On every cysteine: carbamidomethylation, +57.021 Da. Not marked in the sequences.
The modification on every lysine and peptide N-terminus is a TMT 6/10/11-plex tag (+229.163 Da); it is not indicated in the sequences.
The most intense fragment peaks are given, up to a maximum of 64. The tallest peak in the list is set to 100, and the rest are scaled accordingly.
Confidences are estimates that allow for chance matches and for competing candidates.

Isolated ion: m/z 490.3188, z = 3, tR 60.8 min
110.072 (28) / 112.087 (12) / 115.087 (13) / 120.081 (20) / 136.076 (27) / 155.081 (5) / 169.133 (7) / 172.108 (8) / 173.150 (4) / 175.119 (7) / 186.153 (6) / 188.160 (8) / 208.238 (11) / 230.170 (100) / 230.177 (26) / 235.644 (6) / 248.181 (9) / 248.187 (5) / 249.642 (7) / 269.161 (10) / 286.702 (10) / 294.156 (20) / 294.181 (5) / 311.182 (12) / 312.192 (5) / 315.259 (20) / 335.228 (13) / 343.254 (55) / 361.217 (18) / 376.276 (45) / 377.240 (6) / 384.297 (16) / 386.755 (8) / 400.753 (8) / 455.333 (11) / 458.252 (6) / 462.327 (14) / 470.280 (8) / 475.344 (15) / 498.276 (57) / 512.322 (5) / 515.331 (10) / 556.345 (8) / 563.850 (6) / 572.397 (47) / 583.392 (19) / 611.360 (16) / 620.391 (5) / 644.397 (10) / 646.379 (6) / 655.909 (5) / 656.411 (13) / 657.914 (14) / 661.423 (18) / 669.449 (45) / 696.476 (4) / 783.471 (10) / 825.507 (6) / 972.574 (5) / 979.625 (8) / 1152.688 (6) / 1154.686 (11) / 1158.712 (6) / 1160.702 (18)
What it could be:
1. LFPGRPPVK (99%)
Monoisotopic mass: 1467.9331 Da | Cleavages seen: 7 of 8 | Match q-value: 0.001 | Protein: Sulfhydryl oxidase 2 (QSOX2, Q6ZRP7) | Protein positions: 363-371 | Organism: Homo sapiens | Order taken from the database: P3-G4
Ion assignments:
110.072 (28) unknown / 112.087 (12) Imm-R-NH3 / 115.087 (13) unknown / 120.081 (20) Imm-F / 136.076 (27) unknown / 155.081 (5) unknown / 169.133 (7) unknown / 172.108 (8) unknown / 173.150 (4) unknown / 175.119 (7) unknown / 186.153 (6) unknown / 188.160 (8) unknown / 208.238 (11) unknown / 230.170 (100) tag ion / 230.177 (26) unknown / 235.644 (6) unknown / 248.181 (9) unknown / 248.187 (5) unknown / 249.642 (7) unknown / 269.161 (10) unknown / 286.702 (10) y3++ / 294.156 (20) unknown / 294.181 (5) PPV internal / 311.182 (12) PGR internal / 312.192 (5) unknown / 315.259 (20) a1+ / 335.228 (13) y4++ / 343.254 (55) b1+ / 361.217 (18) unknown / 376.276 (45) y1+ / 377.240 (6) unknown / 384.297 (16) unknown / 386.755 (8) unknown / 400.753 (8) b5++ / 455.333 (11) unknown / 458.252 (6) FPGR internal / 462.327 (14) a2+ / 470.280 (8) unknown / 475.344 (15) y2+ / 498.276 (57) unknown / 512.322 (5) unknown / 515.331 (10) unknown / 556.345 (8) unknown / 563.850 (6) y8++ / 572.397 (47) y3+ / 583.392 (19) unknown / 611.360 (16) unknown / 620.391 (5) unknown / 644.397 (10) b4+ / 646.379 (6) unknown / 655.909 (5) unknown / 656.411 (13) unknown / 657.914 (14) unknown / 661.423 (18) unknown / 669.449 (45) y4+ / 696.476 (4) unknown / 783.471 (10) b5-NH3+ / 825.507 (6) unknown / 972.574 (5) unknown / 979.625 (8) y7+ / 1152.688 (6) unknown / 1154.686 (11) unknown / 1158.712 (6) unknown / 1160.702 (18) unknown

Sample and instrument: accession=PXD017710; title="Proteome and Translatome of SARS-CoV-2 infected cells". Taxon: Homo sapiens. The sample: run type: fraction series; material: cells; fraction: 8. enzyme=trypsin. Spectra were acquired by HCD fragmentation; the instrument was Q Exactive HF.